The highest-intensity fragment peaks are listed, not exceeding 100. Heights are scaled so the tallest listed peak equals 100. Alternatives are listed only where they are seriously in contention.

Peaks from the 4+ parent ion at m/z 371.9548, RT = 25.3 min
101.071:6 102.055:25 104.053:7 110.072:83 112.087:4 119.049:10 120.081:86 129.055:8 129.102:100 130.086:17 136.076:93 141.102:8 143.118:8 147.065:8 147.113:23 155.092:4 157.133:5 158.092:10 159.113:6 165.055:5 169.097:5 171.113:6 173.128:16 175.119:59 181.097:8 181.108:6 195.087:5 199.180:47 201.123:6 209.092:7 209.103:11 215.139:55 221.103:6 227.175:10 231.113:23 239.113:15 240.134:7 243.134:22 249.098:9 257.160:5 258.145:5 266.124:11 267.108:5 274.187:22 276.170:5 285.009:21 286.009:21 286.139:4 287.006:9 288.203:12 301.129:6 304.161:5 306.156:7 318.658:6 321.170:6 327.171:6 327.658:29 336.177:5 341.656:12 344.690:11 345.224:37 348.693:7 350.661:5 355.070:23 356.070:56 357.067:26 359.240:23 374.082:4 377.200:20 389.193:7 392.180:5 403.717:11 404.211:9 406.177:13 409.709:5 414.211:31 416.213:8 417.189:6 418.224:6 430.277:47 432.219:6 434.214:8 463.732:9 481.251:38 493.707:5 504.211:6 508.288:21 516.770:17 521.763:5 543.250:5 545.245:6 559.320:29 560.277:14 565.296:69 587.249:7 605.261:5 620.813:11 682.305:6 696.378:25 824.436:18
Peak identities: 175.119 y1, 288.203 y2, 359.240 y3, 430.277 y4, 559.320 y5, 696.378 y6, 348.693 y6^2, 824.436 y7, 481.251 y8^2, 321.170 y8^3, 516.770 y9^2, 565.296 y10^2, 377.200 y10^3, 227.175 b2, 158.092 y1-17, 403.717 y7-18^2, 404.211 y7-17^2, 620.813 y11-18^2, 199.180 a2, 306.156 internal PAH, 434.214 internal PAHQ, 101.071 Q immonium, 102.055 E immonium, 110.072 H immonium, 112.087 R-17 immonium
Putative peptide: LIEPAHQHEAALR (confidence 99%)
Formula: C65H105N21O19
Calculated mass: 1483.7896 Da
Protein match: Mediator of RNA polymerase II transcription subunit 26 (MED26, O95402)
Position in protein: 83-95
Species: Homo sapiens
Measured neutral mass: 1483.790 Da
Residues whose order the peaks leave open: none

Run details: The analysed material came from Homo sapiens. Recorded for this sample: method: strong cation exchange fractionation; extract: strong cation exchange peptide fraction; fraction: SCX fraction X. Proteins were digested with trypsin. Precursor fragmentation: HCD.